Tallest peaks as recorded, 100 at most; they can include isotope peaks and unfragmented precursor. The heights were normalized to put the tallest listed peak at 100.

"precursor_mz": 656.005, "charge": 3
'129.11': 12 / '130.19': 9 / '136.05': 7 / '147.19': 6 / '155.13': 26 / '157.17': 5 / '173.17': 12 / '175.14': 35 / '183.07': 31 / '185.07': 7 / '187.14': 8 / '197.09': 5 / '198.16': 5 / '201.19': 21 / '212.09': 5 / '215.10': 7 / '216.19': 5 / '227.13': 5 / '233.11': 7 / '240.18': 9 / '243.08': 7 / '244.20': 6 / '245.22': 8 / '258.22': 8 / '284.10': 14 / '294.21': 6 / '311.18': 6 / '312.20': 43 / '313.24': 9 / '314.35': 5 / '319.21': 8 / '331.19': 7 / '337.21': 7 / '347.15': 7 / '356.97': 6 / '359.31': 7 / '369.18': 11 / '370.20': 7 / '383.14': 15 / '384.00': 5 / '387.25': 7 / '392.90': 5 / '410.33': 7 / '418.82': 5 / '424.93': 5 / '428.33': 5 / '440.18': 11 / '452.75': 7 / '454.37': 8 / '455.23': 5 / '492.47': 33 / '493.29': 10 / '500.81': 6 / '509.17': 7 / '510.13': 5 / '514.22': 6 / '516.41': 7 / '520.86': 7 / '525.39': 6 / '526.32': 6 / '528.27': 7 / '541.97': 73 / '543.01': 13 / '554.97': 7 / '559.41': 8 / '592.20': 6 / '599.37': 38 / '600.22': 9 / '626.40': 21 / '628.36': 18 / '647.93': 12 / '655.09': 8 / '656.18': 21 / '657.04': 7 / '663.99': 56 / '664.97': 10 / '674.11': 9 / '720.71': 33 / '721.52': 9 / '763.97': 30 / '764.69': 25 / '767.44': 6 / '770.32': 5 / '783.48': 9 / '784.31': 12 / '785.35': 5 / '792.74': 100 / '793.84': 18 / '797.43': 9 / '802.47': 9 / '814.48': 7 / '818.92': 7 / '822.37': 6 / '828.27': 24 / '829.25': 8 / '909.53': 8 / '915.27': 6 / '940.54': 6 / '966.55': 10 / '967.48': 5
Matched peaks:
175.14 y1 +R
201.19 y3++ +LL
626.40 y5 +PQ
541.97 y10++
599.37 y11++ +D
663.99 y12++ +E
720.71 y13++ +L
763.97 y14++ +S
792.74 y15++ +G
828.27 y16++ +A
183.07 b2 +(-17.03)-QA
312.20 b3 +E
383.14 b4 +A
440.18 b5 +G
909.53 y8-NH3
966.55 y9-NH3
509.17 b6-H2O
155.13 a2
284.10 a3
492.47 y9++ or b10++
783.48 b16++ or y15-H2O++
384.00 b4 13C
967.48 y9-NH3 13C
Best hit: (-17.03)-QAEAGSLEDVGSGRPQLLR
Probability: 0.99
Elemental formula: C82H136N26O30
Theoretical neutral mass: 1964.9916 Da
Intensity explained: 51%
Precursor neutral mass: 1964.993 Da
Residues the ladder does not order: Q1-A2, V10-R14, P15-Q16

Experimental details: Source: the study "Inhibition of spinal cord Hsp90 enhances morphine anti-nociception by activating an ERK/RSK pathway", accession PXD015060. Sample from Mus musculus. Experimental condition: material: spinal cord lysate; extract: SDS-PAGE gel slice, in-gel trypsin digest. Data acquired on Orbitrap Fusion Lumos. Expect fragment mass errors of up to 0.5 m/z.